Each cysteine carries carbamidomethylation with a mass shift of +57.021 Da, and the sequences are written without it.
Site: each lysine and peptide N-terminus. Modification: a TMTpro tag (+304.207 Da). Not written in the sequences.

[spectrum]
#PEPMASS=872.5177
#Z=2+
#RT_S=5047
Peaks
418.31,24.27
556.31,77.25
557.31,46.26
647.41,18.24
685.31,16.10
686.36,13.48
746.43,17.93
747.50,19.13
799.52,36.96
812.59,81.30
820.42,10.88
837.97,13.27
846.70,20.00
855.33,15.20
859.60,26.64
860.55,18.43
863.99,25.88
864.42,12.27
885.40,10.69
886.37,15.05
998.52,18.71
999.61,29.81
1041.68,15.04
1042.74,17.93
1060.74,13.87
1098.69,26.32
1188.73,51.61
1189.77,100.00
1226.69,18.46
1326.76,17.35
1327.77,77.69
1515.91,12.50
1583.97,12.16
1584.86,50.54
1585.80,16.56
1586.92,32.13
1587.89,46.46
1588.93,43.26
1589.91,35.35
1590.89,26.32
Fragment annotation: 556.31 (y5), 685.31 (y6), 885.40 (y8), 998.52 (y9), 1326.76 (y12), 418.31 (b1), 647.41 (b3), 746.43 (b4), 859.60 (b5), 1188.73 (b8), 1041.68 (b7-H2O), 1042.74 (b7-NH3), 860.55 (b5 M+1)
Suggested sequence: LTQVLSLEPGVQR 99%
Molecular formula: C71[13C]7H135N19[15N]2O23 | Calculated monoisotopic mass: 1743.0215 Da | Cleavages seen: 6 of 12 | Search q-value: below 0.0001 | Protein match: Alpha-mannosidase (KY5_7387, A0A291QLT5) | Position in protein: 750-762 | Taxon: Streptomyces formicae

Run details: Sampled organism(s): Streptomyces formicae. The digesting enzyme was trypsin. Which instrument and fragmentation? Orbitrap Eclipse and CID. Fragment tolerance: 0.5 m/z.